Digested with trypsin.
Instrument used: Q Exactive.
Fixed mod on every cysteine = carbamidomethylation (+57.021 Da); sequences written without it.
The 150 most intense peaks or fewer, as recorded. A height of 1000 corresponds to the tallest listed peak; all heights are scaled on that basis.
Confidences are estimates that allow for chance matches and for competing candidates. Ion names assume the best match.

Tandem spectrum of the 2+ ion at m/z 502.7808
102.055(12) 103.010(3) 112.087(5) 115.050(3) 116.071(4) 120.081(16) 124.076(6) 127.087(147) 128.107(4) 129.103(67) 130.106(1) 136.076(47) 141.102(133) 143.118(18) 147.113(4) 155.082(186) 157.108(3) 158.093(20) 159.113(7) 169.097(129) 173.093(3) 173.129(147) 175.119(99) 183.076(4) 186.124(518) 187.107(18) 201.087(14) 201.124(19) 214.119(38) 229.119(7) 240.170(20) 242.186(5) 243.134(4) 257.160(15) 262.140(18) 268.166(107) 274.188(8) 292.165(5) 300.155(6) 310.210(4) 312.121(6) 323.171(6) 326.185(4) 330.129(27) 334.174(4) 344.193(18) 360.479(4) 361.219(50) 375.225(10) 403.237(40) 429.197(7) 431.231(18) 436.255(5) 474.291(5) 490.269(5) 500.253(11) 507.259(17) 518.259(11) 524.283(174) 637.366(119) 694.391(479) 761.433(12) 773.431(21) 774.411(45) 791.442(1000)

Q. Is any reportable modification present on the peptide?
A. None.

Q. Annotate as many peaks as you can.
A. y1 +R = 175.12 | y2 +V = 274.19 | y3 +S = 361.22 | y4 +Y = 524.28 | y5 +L = 637.37 | y6 +G = 694.39 | y7 +P = 791.44 | b2 +NV = 214.12 | y1-H2O = 157.11 | y1-NH3 = 158.09 | y2-NH3 = 257.16 | y3-NH3 = 344.19 | y4-NH3 = 507.26 | y7-H2O = 773.43 | y7-NH3 = 774.41 | a2 = 186.12 | int. PG-CO = 127.09 | int. PG = 155.08 | int. SV-CO = 159.11 | int. SV-H2O = 169.10 | int. SV = 187.11 | int. PGL = 268.17 | int. GLY = 334.17 | int. PGLY = 431.23 | int. PGLYS = 518.26 | imm R-NH3 = 112.09 | imm Y = 136.08

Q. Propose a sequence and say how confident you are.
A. NVPGLYSVR (99%)